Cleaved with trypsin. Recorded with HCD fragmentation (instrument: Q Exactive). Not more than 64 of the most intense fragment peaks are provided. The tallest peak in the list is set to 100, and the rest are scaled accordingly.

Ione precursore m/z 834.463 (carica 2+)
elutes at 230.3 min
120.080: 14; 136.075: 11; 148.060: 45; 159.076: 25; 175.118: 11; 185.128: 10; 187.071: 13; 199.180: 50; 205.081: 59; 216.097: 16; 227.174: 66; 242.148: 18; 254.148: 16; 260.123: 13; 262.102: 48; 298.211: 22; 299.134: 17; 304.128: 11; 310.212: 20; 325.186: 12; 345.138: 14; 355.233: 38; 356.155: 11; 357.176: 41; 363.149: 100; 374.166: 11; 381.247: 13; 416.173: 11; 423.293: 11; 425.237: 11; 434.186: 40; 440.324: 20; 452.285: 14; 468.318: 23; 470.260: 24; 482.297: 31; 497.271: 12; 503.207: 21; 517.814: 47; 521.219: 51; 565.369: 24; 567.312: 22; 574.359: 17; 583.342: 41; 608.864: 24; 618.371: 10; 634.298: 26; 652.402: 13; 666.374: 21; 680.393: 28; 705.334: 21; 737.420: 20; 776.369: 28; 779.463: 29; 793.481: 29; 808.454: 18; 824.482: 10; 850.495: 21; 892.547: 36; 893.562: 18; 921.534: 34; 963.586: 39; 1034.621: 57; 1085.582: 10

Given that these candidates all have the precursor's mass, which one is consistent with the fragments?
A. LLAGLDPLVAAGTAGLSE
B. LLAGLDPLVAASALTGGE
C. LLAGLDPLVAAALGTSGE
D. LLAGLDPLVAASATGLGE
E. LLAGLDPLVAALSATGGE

E
The b and y ion matches total 15 for A, 18 for B, 16 for C, 16 for D and 20 for E.

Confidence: 99%
Matched peaks: 148.060 y1, 205.081 y2, 262.102 y3, 363.149 y4, 434.186 y5, 521.219 y6, 634.298 y7, 705.334 y8, 776.369 y9, 1085.582 y12, 227.174 b2, 298.211 b3, 355.233 b4, 468.318 b5, 583.342 b6, 680.393 b7, 793.481 b8, 892.547 b9, 963.586 b10, 1034.621 b11, 187.071 y2-H2O, 345.138 y4-H2O, 416.173 y5-H2O, 503.207 y6-H2O, 199.180 a2, 440.324 a5, 652.402 a7, 159.076 int(SA), 185.128 int(LA), 216.097 int(TGG), 242.148 int(LAG), 260.123 int(SAT), 310.212 int(PLV), 357.176 int(AGLD), 381.247 int(PLVA), 425.237 int(DPLV), 452.285 int(PLVAA), 565.369 int(PLVAAL)